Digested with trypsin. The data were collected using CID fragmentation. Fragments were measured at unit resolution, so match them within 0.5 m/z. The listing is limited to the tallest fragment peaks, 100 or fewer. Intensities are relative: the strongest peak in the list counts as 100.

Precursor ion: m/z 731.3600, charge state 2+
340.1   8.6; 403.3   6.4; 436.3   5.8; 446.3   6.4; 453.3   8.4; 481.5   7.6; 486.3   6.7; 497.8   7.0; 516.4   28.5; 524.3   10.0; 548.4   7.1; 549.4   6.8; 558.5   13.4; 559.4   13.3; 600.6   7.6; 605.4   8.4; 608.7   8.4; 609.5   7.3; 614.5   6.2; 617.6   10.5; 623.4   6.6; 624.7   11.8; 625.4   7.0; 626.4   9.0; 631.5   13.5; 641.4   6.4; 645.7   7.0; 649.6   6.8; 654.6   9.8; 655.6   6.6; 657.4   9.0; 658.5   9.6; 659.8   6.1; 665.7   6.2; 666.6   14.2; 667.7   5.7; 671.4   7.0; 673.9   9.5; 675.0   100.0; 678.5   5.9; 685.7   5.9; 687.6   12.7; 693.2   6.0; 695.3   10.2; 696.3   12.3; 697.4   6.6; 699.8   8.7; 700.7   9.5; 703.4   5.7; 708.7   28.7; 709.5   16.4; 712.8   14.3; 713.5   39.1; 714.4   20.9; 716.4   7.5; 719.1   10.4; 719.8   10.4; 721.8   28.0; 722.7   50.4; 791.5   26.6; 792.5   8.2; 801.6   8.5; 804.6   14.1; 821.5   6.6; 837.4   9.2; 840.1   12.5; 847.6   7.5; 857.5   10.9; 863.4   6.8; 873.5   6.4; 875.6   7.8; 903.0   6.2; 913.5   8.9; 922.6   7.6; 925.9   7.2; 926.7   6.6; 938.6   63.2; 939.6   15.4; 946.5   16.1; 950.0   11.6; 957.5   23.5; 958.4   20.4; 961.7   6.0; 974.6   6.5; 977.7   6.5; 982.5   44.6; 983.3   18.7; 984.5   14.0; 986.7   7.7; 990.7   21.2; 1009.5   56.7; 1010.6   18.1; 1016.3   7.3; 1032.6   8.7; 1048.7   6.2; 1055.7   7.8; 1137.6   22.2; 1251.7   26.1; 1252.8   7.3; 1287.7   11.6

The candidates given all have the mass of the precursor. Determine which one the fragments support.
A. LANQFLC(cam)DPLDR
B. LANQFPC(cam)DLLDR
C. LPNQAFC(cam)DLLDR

Answer: C, LPNQAFC(cam)DLLDR. In terms of matched b and y ions, the counts are 5 for A, 8 for B and 15 for C.

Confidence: 0.99
Fragment assignments: 403.3 = y3, 436.3 = b4-NH3, 453.3 = b4, 516.4 = y4, 524.3 = b5, 626.4 = y10++, 631.5 = y5, 671.4 = b6, 675.0 = y11++, 722.7 = precursor-H2O++, 791.5 = y6, 792.5 = y6 isotope, 938.6 = y7, 939.6 = y7 isotope, 946.5 = b8, 1009.5 = y8, 1010.6 = y8 isotope, 1137.6 = y9, 1251.7 = y10, 1252.8 = y10 isotope, 1287.7 = b11